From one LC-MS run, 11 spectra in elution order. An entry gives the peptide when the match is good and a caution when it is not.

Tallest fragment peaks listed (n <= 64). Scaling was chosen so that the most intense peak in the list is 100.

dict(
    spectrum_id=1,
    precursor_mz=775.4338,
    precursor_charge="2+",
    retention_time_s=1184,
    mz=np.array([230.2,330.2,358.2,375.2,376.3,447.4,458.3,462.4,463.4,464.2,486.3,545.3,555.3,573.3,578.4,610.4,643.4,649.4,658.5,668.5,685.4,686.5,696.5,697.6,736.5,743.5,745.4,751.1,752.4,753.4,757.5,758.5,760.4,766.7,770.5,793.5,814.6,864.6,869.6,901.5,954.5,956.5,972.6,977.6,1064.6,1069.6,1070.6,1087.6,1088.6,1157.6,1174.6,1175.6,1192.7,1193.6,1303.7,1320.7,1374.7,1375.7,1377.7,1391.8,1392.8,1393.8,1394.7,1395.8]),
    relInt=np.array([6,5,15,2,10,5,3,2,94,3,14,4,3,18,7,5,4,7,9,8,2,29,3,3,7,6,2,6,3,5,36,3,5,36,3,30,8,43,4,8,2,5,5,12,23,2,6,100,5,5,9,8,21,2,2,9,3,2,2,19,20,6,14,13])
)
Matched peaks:
376.3 y(1)+
463.4 y(2)+
578.4 y(3)+
649.4 y(4)+
736.5 y(5)+
793.5 y(6)+
864.6 y(7)+
977.6 y(8)+
1064.6 y(9)+
1192.7 y(10)+
358.2 b(1)+
486.3 b(2)+
573.3 b(3)+
686.5 b(4)+
757.5 b(5)+
814.6 b(6)+
901.5 b(7)+
972.6 b(8)+
1087.6 b(9)+
1174.6 b(10)+
555.3 b(3)-H2O+
668.5 b(4)-H2O+
954.5 b(8)-H2O+
1069.6 b(9)-H2O+
1070.6 b(9)-NH3+
1157.6 b(10)-NH3+
330.2 a(1)+
458.3 a(2)+
545.3 a(3)+
658.5 a(4)+
766.7 p-H2O++
758.5 b(5)+ M+1
1088.6 b(9)+ M+1
1193.6 y(10)+ M+1
Assignment: [TMT6plex]-QQSIAGSADSK[TMT6plex]
Confidence in the match: high, 99%

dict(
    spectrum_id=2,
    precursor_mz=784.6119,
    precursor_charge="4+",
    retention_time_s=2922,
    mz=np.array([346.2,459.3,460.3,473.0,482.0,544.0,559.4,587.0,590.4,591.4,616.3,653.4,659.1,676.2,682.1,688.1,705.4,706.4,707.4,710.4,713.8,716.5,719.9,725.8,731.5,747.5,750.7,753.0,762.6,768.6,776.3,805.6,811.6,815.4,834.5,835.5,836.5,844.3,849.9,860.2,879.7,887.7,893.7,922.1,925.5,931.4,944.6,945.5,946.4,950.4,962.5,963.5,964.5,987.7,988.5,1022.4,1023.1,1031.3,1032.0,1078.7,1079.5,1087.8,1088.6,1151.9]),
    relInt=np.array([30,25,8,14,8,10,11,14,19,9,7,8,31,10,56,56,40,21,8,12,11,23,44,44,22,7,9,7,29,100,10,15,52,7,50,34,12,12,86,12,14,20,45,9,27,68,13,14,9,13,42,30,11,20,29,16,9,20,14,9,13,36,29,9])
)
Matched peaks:
346.2 y(3)+
459.3 y(4)+
590.4 y(5)+
705.4 y(6)+
834.5 y(7)+
962.5 y(8)+
482.0 y(8)++
887.7 y(15)++
944.6 y(16)++
682.1 b(10)++
750.7 b(11)++
815.4 b(12)++
544.0 b(12)+++
879.7 b(13)++
987.7 b(15)++
1031.3 b(16)++
1087.8 b(17)++
1151.9 b(18)++
945.5 y(8)-NH3+
1078.7 b(17)-H2O++
460.3 y(4)+ M+1
591.4 y(5)+ M+1
706.4 y(6)+ M+1
835.5 y(7)+ M+1
946.4 y(8)-NH3+ M+1
963.5 y(8)+ M+1
Assignment: LTDTSK[TMT6plex]DEENHEESESLQEDMLGNR
Confidence in the match: high, 99%

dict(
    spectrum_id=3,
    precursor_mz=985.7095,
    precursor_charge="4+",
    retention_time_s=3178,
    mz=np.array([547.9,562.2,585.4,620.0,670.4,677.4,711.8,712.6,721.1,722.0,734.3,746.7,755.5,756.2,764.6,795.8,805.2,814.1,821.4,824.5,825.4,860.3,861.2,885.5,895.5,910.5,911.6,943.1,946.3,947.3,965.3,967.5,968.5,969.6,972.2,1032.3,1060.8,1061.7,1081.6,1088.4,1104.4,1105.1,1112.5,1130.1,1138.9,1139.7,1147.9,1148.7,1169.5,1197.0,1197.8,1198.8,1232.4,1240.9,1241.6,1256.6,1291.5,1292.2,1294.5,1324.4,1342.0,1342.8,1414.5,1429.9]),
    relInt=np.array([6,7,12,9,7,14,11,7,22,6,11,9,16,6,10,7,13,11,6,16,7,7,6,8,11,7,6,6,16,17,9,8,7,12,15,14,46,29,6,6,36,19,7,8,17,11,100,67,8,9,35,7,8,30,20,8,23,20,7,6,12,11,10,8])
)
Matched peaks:
824.5 y(7)+
1081.6 y(10)+
946.3 y(19)++
1032.3 y(21)++
1060.8 y(22)++
1104.4 y(23)++
1147.9 y(24)++
1240.9 y(26)++
1342.0 y(28)++
943.1 y(30)+++
562.2 b(3)+
677.4 b(4)+
734.3 b(5)+
821.4 b(6)+
965.3 b(8)+
1112.5 b(9)+
1169.5 b(10)+
585.4 b(10)++
1256.6 b(11)+
1197.0 y(25)++ or b(24)++
1291.5 y(27)++ or b(26)-H2O++
825.4 y(7)+ M+1
Assignment: [TMT6plex]-AC[Carbamidomethyl]TN[Deamidated]GSGSM[Oxidation]GSTTSVSSGTATAATHAAADLGSPSLQHSR at M+2
Confidence in the match: fairly high, 85%
Close rivals: anything else [very low, 15%]

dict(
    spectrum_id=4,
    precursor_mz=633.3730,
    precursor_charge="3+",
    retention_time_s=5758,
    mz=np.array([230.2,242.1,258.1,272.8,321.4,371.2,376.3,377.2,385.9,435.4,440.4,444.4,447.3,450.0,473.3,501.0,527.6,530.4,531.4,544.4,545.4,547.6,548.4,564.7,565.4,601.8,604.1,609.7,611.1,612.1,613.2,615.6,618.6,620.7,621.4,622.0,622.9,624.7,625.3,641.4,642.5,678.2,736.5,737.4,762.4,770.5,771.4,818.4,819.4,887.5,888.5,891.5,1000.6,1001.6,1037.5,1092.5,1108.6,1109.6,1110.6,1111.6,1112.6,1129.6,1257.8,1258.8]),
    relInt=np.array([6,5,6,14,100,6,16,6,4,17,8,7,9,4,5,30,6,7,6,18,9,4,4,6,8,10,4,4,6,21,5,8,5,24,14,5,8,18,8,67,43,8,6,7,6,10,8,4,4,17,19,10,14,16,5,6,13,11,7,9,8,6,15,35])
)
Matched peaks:
376.3 y(1)+
447.3 y(2)+
544.4 y(3)+
272.8 y(3)++
641.4 y(4)+
321.4 y(4)++
770.5 y(5)+
450.0 y(6)++
440.4 b(2)+
887.5 b(7)+
444.4 b(7)++
1000.6 b(8)+
501.0 b(8)++
1257.8 b(10)+
435.4 b(7)-H2O++
1111.6 b(9)-NH3+
Assignment: [TMT6plex]-PLSSSSVLQEPPAK[TMT6plex]
Confidence in the match: high, 99%

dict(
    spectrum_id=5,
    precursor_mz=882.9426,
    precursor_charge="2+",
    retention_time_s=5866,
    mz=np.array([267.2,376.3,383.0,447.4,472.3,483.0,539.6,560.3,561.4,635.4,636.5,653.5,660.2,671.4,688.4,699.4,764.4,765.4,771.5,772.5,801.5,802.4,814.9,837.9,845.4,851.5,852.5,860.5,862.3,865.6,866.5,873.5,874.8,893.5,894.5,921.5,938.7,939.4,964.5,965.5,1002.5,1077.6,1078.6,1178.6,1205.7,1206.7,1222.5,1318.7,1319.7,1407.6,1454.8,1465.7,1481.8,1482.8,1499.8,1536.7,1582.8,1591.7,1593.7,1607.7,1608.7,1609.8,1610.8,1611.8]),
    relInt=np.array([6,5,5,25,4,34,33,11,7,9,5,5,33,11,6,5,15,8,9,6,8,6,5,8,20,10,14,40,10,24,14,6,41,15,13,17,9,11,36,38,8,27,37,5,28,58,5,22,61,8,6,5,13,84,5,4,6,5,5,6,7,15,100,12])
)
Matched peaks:
447.4 y(3)+
560.3 y(4)+
688.4 y(5)+
801.5 y(6)+
1407.6 y(11)+
472.3 b(3)+
635.4 b(4)+
764.4 b(5)+
893.5 b(6)+
964.5 b(7)+
1077.6 b(8)+
1205.7 b(9)+
1318.7 b(10)+
1481.8 b(11)+
1609.8 b(12)+
267.2 y(2)-NH3+
671.4 y(5)-NH3+
1591.7 b(12)-H2O+
874.8 p-NH3++
765.4 b(5)+ M+1
Assignment: [TMT6plex]-AGNYEEALQLYQH
Confidence in the match: high, 99%

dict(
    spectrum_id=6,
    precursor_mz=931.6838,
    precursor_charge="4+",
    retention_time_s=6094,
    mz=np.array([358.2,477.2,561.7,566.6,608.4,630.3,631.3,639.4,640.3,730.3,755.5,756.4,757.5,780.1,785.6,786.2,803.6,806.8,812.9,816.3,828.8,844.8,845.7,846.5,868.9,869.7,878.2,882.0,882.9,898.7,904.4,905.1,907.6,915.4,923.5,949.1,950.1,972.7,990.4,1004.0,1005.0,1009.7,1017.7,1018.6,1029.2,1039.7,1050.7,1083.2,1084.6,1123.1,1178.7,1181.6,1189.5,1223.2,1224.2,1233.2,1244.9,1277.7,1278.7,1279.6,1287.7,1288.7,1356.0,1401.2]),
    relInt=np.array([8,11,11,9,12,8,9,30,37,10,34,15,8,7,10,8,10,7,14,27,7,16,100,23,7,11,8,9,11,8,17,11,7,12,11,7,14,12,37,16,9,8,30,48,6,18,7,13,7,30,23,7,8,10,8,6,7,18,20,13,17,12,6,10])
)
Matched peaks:
477.2 y(2)+
608.4 y(3)+
755.5 y(4)+
923.5 y(6)+
1277.7 y(9)+
639.4 y(9)++
1356.0 y(21)++
358.2 b(1)+
640.3 b(4)+
915.4 b(6)+
868.9 b(13)++
949.1 b(14)++
1017.7 b(15)++
730.3 b(17)+++
1223.2 b(19)++
904.4 y(21)+++ or y(14)-H2O++
756.4 y(4)+ M+1
Assignment: [TMT6plex]-QPGQDC[Carbamidomethyl]PHSC[Carbamidomethyl]NLLC[Carbamidomethyl]HPGPC[Carbamidomethyl]PPC[Carbamidomethyl]PAFMTK[TMT6plex] at M+2
Confidence in the match: medium, 75%
Close rivals: [TMT6plex]-QPGQDC[Carbamidomethyl]PHSC[Carbamidomethyl]N[Deamidated]LLC[Carbamidomethyl]HPGPC[Carbamidomethyl]PPC[Carbamidomethyl]PAFMTK[TMT6plex] at M+1 [very low, 25%]
Deamidation and a 13C precursor both add about 1 Da.

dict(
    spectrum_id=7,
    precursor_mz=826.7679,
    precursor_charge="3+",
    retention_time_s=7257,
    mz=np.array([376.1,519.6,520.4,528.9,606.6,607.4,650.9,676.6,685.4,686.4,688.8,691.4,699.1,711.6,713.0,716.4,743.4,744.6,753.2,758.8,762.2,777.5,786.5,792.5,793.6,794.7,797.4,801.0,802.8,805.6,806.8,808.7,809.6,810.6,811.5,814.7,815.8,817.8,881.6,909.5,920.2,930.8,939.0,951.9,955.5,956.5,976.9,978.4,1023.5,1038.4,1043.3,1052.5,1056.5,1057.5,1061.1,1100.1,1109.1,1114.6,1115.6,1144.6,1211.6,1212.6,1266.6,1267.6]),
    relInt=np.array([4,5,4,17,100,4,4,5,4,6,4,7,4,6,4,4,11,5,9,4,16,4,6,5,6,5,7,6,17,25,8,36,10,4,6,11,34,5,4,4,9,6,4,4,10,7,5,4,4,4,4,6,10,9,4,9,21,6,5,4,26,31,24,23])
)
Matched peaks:
1114.6 y(10)+
1211.6 y(11)+
606.6 y(11)++
711.6 y(13)++
762.2 y(14)++
686.4 b(4)+
743.4 b(5)+
955.5 b(7)+
1056.5 b(8)+
528.9 b(8)++
1266.6 b(10)+
753.2 y(14)-H2O++
744.6 b(5)+ M+1
956.5 b(7)+ M+1
1115.6 y(10)+ M+1
1267.6 b(10)+ M+1
Assignment: [TMT6plex]-QPC[Carbamidomethyl]AGPDTPIPPASHFSLSLR at M+1
Confidence in the match: fairly high, 90%

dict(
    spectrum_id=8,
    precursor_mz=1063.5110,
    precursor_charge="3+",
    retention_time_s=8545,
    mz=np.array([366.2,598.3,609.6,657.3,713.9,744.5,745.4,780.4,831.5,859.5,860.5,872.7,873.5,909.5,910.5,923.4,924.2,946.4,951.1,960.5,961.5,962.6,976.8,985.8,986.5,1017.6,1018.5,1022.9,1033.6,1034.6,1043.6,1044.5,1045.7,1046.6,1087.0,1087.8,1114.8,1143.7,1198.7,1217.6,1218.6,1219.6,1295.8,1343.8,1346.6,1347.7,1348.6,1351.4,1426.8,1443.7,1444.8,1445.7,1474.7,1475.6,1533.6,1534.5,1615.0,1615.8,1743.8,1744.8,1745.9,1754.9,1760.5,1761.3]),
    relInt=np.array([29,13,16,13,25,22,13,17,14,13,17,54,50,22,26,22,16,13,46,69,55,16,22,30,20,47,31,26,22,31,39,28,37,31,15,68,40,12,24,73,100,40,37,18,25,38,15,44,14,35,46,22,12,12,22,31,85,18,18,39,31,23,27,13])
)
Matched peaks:
598.3 y(4)+
859.5 y(7)+
946.4 y(8)+
1217.6 y(11)+
609.6 y(11)++
1346.6 y(12)+
1474.7 y(13)+
1743.8 y(16)+
872.7 y(16)++
923.4 y(17)++
744.5 b(6)+
831.5 b(7)+
960.5 b(8)+
985.8 b(18)++
1043.6 b(9)-H2O+
1033.6 y(9)+ or a(9)+
1443.7 b(13)+ or y(28)++
1044.5 b(9)-H2O+ M+1
1475.6 y(13)+ M+1
Assignment: [TMT6plex]-AIGSGESETPPSTPTAQEPSSSGGFEFFR at M+2
Confidence in the match: fairly high, 85%
Close rivals: [TMT6plex]-AIGSGESETPPSTPTAQ[Deamidated]EPSSSGGFEFFR at M+1 [very low, 5%]
Deamidation and a 13C precursor both add about 1 Da.

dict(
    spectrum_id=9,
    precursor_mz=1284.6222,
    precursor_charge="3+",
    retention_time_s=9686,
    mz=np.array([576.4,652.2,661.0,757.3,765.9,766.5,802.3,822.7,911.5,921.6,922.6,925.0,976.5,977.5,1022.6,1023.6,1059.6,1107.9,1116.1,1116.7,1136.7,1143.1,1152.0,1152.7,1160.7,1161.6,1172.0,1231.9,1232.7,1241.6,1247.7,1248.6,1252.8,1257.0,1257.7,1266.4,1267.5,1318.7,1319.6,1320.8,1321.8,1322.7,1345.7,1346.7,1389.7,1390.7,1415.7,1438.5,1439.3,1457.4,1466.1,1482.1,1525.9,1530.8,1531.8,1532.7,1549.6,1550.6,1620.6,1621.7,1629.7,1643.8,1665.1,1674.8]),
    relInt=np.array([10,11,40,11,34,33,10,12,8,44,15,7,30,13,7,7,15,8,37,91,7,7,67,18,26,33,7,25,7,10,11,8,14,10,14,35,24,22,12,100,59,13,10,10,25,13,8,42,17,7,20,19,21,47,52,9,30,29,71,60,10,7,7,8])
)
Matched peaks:
576.4 y(3)+
921.6 y(6)+
1022.6 y(7)+
1136.7 y(8)+
1320.8 y(10)+
661.0 y(10)++
1530.8 y(12)+
765.9 y(12)++
1643.8 y(13)+
822.7 y(13)++
1116.1 y(19)++
1152.0 y(20)++
1231.9 y(21)++
1438.5 y(26)++
1482.1 y(27)++
802.3 b(5)+
976.5 b(7)+
1160.7 b(9)+
1247.7 b(10)+
1318.7 b(11)+
1549.6 b(13)+
1620.6 b(14)+
1266.4 b(23)++
1466.1 b(27)++
1389.7 b(12)+ or y(25)++
922.6 y(6)+ M+1
977.5 b(7)+ M+1
1248.6 b(10)+ M+1
1319.6 b(11)+ M+1
1321.8 y(10)+ M+1
1550.6 b(13)+ M+1
1621.7 b(14)+ M+1
Assignment: [TMT6plex]-C[Carbamidomethyl]NPSNSSPSSAAC[Carbamidomethyl]APSC[Carbamidomethyl]AGDLPLPSNTPTFSIK[TMT6plex] at M+1
Confidence in the match: fairly high, 90%

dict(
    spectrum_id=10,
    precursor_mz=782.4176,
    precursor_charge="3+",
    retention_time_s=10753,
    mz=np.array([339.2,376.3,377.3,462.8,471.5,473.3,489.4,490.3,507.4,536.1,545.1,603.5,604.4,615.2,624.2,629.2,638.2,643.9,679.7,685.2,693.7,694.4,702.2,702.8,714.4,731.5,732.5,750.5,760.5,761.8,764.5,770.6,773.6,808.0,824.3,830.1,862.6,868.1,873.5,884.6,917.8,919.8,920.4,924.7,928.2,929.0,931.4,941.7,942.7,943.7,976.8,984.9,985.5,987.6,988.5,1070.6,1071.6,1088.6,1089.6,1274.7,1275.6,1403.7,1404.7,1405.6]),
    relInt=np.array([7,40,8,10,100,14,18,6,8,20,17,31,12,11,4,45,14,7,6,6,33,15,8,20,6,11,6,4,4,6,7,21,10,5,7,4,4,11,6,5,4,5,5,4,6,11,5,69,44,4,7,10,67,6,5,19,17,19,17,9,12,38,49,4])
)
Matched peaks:
376.3 y(1)+
489.4 y(2)+
603.5 y(3)+
731.5 y(4)+
941.7 y(6)+
1070.6 y(7)+
629.2 y(8)++
473.3 b(2)+
873.5 b(6)+
987.6 b(7)+
1088.6 b(8)+
545.1 b(8)++
1274.7 b(9)+
638.2 b(9)++
1403.7 b(10)+
702.8 b(10)++
984.9 b(15)++
924.7 y(6)-NH3+
693.7 b(10)-H2O++
862.6 b(13)-H2O++
471.5 y(6)++ or y(2)-H2O+
536.1 y(7)++ or b(8)-H2O++
377.3 y(1)+ M+1
490.3 y(2)+ M+1
604.4 y(3)+ M+1
732.5 y(4)+ M+1
942.7 y(6)+ M+1
Assignment: [TMT6plex]-GWPDSTNTWEPLQNLK[TMT6plex] at M+1
Confidence in the match: medium, 70%
Close rivals: [TMT6plex]-GWPDSTN[Deamidated]TWEPLQNLK[TMT6plex] [very low, 25%]
Deamidation and a 13C precursor both add about 1 Da.

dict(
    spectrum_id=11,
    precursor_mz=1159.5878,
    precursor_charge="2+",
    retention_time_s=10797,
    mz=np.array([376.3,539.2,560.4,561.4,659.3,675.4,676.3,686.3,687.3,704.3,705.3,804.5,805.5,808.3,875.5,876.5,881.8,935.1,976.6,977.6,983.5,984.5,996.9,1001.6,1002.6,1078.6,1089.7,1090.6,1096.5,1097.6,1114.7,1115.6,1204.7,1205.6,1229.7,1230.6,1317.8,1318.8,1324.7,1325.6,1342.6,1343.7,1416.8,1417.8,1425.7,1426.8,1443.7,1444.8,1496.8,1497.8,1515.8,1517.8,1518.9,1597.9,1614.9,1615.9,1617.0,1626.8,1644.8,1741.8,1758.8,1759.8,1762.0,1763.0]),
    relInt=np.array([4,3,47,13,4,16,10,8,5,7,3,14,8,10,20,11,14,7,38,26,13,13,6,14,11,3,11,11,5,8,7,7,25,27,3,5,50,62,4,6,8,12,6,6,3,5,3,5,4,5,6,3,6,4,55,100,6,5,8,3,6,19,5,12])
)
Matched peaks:
376.3 y(1)+
560.4 y(3)+
675.4 y(4)+
804.5 y(5)+
875.5 y(6)+
976.6 y(7)+
1089.7 y(8)+
1204.7 y(9)+
1317.8 y(10)+
1416.8 y(11)+
1517.8 y(12)+
1614.9 y(13)+
808.3 y(13)++
1762.0 y(14)+
881.8 y(14)++
704.3 b(5)+
1001.6 b(8)+
1114.7 b(9)+
1229.7 b(10)+
1342.6 b(11)+
1443.7 b(12)+
1758.8 b(15)+
1597.9 y(13)-NH3+
539.2 b(4)-H2O+
686.3 b(5)-H2O+
983.5 b(8)-H2O+
1096.5 b(9)-H2O+
1324.7 b(11)-H2O+
1425.7 b(12)-H2O+
1496.8 b(13)-H2O+
1497.8 b(13)-NH3+
1626.8 b(14)-NH3+
1741.8 b(15)-NH3+
561.4 y(3)+ M+1
705.3 b(5)+ M+1
805.5 y(5)+ M+1
876.5 y(6)+ M+1
977.6 y(7)+ M+1
1417.8 y(11)+ M+1
Assignment: YYTEFPTVLDITAEDPSK[TMT6plex]
Confidence in the match: high, 99%

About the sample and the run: The sample was taken from Homo sapiens. Experimental condition: run type: fraction series; strain: Jurkat; material: cells; health: T-cell acute lymphoblastic leukemia cell line; time: 4 hours; tmt channels: vehicle (DMSO) x3, ALV1 1 µM, ALV2 1 µM; fraction: 9. Peptides were generated by digestion with trypsin. Mass spectrometer Orbitrap Fusion Lumos, fragmentation CID. Fragment tolerance: 0.5 m/z.